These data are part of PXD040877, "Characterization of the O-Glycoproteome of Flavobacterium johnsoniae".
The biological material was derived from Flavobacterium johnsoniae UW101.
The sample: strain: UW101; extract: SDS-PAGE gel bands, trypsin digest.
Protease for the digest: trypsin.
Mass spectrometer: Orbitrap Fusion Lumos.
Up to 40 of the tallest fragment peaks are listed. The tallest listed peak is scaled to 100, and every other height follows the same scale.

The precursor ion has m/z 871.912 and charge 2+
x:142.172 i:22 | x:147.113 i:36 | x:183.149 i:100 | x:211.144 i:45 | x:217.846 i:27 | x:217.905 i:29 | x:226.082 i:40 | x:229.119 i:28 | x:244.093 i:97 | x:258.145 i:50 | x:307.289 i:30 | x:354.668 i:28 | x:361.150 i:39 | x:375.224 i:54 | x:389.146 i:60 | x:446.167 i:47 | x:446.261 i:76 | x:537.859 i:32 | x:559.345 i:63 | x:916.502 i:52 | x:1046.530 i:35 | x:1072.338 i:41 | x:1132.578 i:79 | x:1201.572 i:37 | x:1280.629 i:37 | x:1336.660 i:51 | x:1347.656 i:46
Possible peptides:
* ENYGFSEDEILAVEK (prob. 0.99)
Mods: none
Matched intensity: 57%
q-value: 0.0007
Source protein: Knr4/Smi1-like domain-containing protein (Fjoh_4156, A5FCA8)
Location: 17-31
Residues whose order the peaks leave open: E1-N2, G4-F5, S6-E7, D8-I10, V13-E14
Assigned peaks: 147.113 y1, 375.224 y3, 446.261 y4, 559.345 y5, 916.502 y8, 1132.578 y10, 1336.660 y12, 244.093 b2, 258.145 y2-18, 226.082 b2-18, 389.146 b3-18, 446.167 b4-18, 229.119 int VE